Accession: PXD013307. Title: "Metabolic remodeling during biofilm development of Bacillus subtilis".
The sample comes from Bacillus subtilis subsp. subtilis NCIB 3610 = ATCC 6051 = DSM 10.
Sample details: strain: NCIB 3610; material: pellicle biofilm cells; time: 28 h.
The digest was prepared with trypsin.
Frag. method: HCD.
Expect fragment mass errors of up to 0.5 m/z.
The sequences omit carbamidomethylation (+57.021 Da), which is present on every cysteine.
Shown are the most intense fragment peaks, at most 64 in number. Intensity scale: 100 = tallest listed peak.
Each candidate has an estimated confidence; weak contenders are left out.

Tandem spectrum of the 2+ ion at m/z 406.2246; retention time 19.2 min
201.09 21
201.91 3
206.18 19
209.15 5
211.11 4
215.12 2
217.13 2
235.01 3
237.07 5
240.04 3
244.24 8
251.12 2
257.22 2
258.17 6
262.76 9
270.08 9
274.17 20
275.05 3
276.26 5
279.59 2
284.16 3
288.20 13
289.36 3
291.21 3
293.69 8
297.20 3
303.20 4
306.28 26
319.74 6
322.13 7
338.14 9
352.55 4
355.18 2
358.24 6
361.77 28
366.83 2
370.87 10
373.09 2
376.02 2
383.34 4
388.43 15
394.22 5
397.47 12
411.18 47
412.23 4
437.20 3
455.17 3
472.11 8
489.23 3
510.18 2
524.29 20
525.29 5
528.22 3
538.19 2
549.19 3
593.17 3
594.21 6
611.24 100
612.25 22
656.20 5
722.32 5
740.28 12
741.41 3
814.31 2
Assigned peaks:
274.17: y2 +VR
411.18: y3 +H
524.29: y4 +L
262.76: y4^2
611.24: y5 +S
306.28: y5^2
740.28: y6 +E
370.87: y6^2
201.09: b2 +AE
288.20: b3 +S
538.19: b5 +LH
394.22: y3-NH3
722.32: y6-H2O
361.77: y6-H2O^2
270.08: b3-H2O
397.47: p-H2O^2
412.23: y3 13C
525.29: y4 13C
612.25: y5 13C
741.41: y6 13C
Potential peptides:
1. AESLHVR [confident, 99%]
Matched intensity: 65% | Backbone bonds with an ion: 5 of 6 | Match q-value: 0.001 | Protein's organism: Bacillus subtilis | Observed mass: 810.435 Da